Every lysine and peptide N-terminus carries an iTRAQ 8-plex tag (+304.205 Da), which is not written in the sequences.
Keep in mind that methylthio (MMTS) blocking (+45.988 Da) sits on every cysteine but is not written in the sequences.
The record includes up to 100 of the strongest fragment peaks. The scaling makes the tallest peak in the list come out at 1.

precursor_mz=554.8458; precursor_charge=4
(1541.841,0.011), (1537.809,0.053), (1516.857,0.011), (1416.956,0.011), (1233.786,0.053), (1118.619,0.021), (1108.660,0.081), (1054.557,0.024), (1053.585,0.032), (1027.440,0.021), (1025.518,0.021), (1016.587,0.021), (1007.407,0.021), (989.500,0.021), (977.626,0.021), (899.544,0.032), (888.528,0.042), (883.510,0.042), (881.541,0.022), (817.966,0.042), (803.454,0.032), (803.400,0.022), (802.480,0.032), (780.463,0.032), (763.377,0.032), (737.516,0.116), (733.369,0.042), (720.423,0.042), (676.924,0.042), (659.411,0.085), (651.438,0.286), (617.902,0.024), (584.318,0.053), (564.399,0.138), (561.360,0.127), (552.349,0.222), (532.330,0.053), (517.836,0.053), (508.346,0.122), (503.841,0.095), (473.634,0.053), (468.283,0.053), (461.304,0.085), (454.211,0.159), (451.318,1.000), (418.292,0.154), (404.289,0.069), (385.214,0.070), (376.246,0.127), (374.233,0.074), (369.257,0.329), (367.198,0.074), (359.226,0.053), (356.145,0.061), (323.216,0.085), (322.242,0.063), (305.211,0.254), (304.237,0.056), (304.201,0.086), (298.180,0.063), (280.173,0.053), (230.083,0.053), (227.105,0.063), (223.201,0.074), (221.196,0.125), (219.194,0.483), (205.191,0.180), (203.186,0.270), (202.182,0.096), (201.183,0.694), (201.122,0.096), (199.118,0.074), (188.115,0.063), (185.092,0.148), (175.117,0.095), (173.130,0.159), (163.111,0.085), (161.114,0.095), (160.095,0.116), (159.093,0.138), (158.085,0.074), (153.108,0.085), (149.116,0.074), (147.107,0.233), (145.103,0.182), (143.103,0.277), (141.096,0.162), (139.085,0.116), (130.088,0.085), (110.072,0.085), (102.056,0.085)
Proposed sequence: KPSISITTESLK [99%]
Monoisotopic mass: 2215.3556 Da | Precursor error: -0.7 ppm | Share of listed intensity explained: 29% | Cleavages seen: 10 of 11 | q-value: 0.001 | Observed mass: 2215.354 Da
Annotation: Imm-E 102.056, tag ion 305.211, b(1) 2+ 369.257, y(1) 451.318, b(3) 2+ 461.304, b(4) 2+ 517.836, b(5)-H2O 2+ 552.349, b(5) 2+ 561.360, y(2) 564.399, b(6) 2+ 617.902, y(3) 651.438, b(7)-H2O 2+ 659.411, b(1) 737.516, y(4) 780.463, y(5) 881.541

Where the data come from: Sample species: Homo sapiens. Conditions of this sample: strain: Calu-3; material: cells. Cleavage enzyme: trypsin. The instrument used was TripleTOF 5600.